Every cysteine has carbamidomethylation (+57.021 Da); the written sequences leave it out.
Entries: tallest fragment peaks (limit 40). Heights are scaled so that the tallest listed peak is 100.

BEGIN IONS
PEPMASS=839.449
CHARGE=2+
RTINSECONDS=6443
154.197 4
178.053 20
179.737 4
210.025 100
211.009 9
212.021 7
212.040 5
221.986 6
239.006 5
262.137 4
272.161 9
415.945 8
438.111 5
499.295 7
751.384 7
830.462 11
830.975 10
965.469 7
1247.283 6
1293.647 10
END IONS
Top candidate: TGLLSIQDVHDNLPR, low or TGLISIQDVHDNLPR, low
Mass alone cannot separate the I and L versions.
Fragment matches (top candidate): {"b3": 272.16, "y4": 499.30, "y6": 751.38, "y8": 965.47, "b12": 1293.65}

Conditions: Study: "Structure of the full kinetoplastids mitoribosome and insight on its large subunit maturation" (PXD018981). Species in the dataset: Leishmania tarentolae and Trypanosoma cruzi cruzi. Digestion of the proteins employed trypsin. Mass spectrometer: Q Exactive.